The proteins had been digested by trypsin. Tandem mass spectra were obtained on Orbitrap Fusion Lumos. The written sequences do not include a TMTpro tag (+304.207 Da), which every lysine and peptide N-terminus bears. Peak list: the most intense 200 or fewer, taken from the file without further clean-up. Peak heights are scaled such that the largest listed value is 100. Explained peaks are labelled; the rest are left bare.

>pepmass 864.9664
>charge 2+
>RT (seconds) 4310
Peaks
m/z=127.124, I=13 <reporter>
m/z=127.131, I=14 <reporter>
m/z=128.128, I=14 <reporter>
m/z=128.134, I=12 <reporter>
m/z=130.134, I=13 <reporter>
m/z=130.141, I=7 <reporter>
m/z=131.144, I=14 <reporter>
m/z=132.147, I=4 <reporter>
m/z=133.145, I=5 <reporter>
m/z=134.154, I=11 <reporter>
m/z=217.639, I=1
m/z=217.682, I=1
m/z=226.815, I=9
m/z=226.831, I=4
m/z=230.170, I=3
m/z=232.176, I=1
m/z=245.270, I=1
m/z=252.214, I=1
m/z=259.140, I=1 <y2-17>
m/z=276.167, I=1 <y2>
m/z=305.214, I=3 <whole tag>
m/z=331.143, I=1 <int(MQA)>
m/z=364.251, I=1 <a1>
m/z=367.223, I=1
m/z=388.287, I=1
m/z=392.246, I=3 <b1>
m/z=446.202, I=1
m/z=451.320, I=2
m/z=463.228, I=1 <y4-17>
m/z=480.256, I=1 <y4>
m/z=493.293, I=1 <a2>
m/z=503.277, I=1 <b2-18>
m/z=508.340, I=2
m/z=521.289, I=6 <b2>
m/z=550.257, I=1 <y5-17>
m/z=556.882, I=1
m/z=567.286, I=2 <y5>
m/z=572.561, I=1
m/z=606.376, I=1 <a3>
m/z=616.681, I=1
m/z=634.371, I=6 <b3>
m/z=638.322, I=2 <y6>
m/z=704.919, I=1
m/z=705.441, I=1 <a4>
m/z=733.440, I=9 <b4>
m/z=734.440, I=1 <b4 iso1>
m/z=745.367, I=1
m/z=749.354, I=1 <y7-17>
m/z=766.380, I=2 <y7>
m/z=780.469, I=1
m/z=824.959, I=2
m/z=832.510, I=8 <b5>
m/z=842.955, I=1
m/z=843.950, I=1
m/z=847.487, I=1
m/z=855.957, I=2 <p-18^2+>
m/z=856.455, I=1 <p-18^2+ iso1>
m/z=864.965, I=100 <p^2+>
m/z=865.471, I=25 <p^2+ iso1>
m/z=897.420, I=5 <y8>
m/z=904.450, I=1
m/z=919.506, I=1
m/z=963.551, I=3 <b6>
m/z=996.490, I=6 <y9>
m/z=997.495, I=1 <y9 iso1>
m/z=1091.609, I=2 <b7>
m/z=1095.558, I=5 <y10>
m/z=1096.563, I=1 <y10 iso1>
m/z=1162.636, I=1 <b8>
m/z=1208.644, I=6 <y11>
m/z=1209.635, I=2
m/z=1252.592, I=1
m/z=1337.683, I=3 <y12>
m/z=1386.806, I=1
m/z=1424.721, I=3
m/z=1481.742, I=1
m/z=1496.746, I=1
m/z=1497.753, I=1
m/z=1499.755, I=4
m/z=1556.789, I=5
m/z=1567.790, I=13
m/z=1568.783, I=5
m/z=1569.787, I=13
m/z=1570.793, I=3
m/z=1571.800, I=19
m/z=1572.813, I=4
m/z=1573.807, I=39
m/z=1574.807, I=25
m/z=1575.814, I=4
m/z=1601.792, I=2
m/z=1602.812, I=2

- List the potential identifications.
  SELVVMQASGFTR
Match probability: 99%

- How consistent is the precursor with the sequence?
  The calculated m/z is 864.9673, so the error is -1.1 ppm.

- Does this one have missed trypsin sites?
  There are none.

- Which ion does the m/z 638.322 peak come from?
  The signal at m/z 638.322 is annotated y6: the last 6 residues (ASGFTR), charge 1+.

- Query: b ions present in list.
  b1, b2, b3, b4, b5, b6, b7 and b8.